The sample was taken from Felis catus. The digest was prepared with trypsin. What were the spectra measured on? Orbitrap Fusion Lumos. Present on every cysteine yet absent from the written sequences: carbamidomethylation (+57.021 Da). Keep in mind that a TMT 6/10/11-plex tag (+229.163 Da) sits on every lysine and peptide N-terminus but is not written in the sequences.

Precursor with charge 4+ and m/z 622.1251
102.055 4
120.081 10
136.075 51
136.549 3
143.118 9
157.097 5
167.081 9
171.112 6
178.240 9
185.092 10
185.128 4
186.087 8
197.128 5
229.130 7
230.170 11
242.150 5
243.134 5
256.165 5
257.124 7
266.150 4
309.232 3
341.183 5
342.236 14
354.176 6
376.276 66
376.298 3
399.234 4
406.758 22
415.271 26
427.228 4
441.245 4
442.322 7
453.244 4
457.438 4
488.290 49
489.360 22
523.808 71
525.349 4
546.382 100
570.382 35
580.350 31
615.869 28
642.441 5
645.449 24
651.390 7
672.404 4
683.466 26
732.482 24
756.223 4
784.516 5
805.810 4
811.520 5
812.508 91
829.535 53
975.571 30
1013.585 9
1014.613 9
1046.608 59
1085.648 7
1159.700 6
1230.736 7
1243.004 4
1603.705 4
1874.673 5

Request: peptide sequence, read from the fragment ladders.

The 4+ precursor ion, m/z 622.1251, has neutral mass 2484.471 Da.

y-ion ladder, read starting at the C-terminus, from H2O plus a proton (19.018):
y1 376.276: +357.258 = K(+229.16)
y2 489.360: +113.084 = L/I
y3 546.382: +57.022 = G
y4 645.449: +99.067 = V
y5 732.482: +87.033 = S
y6 829.535: +97.053 = P
y? 1014.613: +185.078 = tentatively A + N, or G + Q, order unknown
y? 1085.648: +71.035 = A
Remaining mass between the last y ion and MH+: 1399.83 = an unresolved gap

b series from the N-terminal end, starting value H+ (1.007):
b2 442.322: +441.315 = tentatively L/I + V, after taking off the terminal +229.16, order unknown
b3 570.382: +128.060 = Q
b4 683.466: +113.084 = L/I
b5 812.508: +129.042 = E
b6 975.571: +163.063 = Y
b7 1046.608: +71.037 = A
b8 1159.700: +113.092 = L/I
b9 1230.736: +71.036 = A

Given the precursor mass, the b ion at 1230.736 and the y ion at 1085.648 break bonds that are 170.10 apart: tentatively A + V, or G + L/I, order unknown

Together the steps give (441.315 Da)QLEYALA(170.10 Da)A(185.078 Da)PSVGLK, with each open stretch written as its mass. Any L could be I.

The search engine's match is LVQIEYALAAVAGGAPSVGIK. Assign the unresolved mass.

The gap of 441.315 is [TMT6plex]-LV, calculated 441.315.
The gap of 170.10 is AV, calculated 170.106.
The gap of 185.078 is GGA, calculated 185.080.
The peptide's calculated mass is 2484.472 Da.

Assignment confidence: almost certain, 99%
Assignments: 376.276 -> y1, 489.360 -> y2, 546.382 -> y3, 645.449 -> y4, 732.482 -> y5, 829.535 -> y6, 415.271 -> y6 2+, 1014.613 -> y9, 1085.648 -> y10, 442.322 -> b2, 570.382 -> b3, 683.466 -> b4, 812.508 -> b5, 975.571 -> b6, 1046.608 -> b7, 1159.700 -> b8, 1230.736 -> b9, 811.520 -> y6-H2O, 406.758 -> y6-NH3 2+, 1013.585 -> y19-H2O 2+, 784.516 -> a5, 143.118 -> int(AV-CO), 157.097 -> int(VG), 167.081 -> int(PS-H2O), 171.112 -> int(AV), 185.092 -> int(PS), 185.128 -> int(AL), 186.087 -> int(AGG), 242.150 -> int(QI), 243.134 -> int(IE), 256.165 -> int(ALA), 257.124 -> int(AGGA), 341.183 -> int(PSVG), 102.055 -> imm. E, 136.075 -> imm. Y, 230.170 -> tag ion